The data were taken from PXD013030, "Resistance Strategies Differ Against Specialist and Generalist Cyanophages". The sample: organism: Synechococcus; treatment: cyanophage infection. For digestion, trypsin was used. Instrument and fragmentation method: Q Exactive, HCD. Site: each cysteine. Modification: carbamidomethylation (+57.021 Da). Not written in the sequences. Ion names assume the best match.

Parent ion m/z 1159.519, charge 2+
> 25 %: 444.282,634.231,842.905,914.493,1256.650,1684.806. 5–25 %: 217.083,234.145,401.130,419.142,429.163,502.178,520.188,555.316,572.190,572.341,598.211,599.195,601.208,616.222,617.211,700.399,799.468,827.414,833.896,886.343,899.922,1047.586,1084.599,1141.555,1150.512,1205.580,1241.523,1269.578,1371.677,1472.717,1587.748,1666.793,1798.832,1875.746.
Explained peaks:
* 234.145 = y2
* 444.282 = y4
* 572.341 = y5
* 700.399 = y6
* 799.468 = y7
* 914.493 = y8
* 1084.599 = y10
* 1256.650 = y12
* 1371.677 = y13
* 1472.717 = y14
* 1587.748 = y15
* 1684.806 = y16
* 842.905 = y16^2
* 1798.832 = y17
* 899.922 = y17^2
* 419.142 = b4
* 520.188 = b5
* 634.231 = b6
* 555.316 = y5-NH3
* 1666.793 = y16-H2O
* 833.896 = y16-H2O^2
* 401.130 = b4-H2O
* 502.178 = b5-H2O
* 616.222 = b6-H2O
* 617.211 = b6-NH3
* 1150.512 = parent-H2O^2
* 217.083 = int(DT)
* 429.163 = int(PDTD)
* 601.208 = int(PDTDGD)
Assignment: SDTDTNPDTDGDGIDVQQPISK
Assignment confidence: very high
PTMs: none
Monoisotopic mass: 2317.0194 Da
Matched intensity: 83%
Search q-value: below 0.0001
Observed mass: 2317.023 Da
Order not fixed by the main ion series: S1-D4, G11-D12, G13-I14, P19-I20, S21-K22